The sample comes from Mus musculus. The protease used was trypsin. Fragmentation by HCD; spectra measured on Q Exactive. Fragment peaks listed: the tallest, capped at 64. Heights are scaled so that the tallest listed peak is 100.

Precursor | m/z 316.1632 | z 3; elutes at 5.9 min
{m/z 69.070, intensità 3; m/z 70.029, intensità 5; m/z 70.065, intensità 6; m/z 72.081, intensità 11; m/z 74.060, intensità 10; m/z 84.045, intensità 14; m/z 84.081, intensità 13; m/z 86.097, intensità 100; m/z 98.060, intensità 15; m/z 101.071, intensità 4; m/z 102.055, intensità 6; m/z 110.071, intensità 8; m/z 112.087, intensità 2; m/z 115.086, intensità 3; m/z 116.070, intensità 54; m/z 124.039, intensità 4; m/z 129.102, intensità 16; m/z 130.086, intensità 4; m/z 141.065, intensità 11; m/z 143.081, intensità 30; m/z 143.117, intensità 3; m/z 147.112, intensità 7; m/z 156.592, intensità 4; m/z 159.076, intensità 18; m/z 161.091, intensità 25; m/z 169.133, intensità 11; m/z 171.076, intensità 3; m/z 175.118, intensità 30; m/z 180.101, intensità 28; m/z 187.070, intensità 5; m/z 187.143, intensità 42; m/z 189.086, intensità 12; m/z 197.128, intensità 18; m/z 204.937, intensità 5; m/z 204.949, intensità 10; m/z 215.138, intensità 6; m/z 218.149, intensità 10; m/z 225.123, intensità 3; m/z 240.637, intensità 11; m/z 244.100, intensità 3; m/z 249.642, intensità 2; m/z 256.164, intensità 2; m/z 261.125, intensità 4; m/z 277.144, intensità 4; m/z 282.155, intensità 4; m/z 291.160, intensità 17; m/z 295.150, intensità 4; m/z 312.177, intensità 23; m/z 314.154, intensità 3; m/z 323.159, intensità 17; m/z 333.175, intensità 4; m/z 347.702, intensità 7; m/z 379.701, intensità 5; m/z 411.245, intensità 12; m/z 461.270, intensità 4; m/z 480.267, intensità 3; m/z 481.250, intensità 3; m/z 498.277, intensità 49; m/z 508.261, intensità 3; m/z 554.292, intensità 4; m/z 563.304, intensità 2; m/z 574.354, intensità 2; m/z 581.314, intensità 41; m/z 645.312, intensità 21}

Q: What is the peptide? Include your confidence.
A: {"STIM(ox)SVHR": "99%"}

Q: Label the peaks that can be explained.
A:
86.097 immonium L/I
498.277 y4+
187.143 TI-CO internal
581.314 y5-CH4SO+
175.118 y1+
161.091 a2+
312.177 y2+
645.312 y5+
197.128 TI-H2O internal
291.160 y5-CH4SO++
323.159 y5++
189.086 b2+
411.245 y3+
72.081 immonium V
240.637 y4-H2O++
74.060 immonium T
110.071 immonium H
347.702 y6-CH4SO++
215.138 TI internal
379.701 y6++
261.125 IM(ox) internal
156.592 y2++
295.150 y2-NH3+
171.076 b2-H2O+
480.267 y4-H2O+
314.154 y5-H2O++
481.250 y4-NH3+
112.087 immonium R-NH3
249.642 y4++

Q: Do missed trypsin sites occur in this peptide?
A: Missed sites: 0.

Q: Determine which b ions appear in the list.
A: b2.

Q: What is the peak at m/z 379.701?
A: The ion observed at m/z 379.701 is y6++. It represents the last 6 residues (IMSVHR), charge 2+.

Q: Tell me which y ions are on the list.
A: y1, y2, y3, y4, y5 and y6.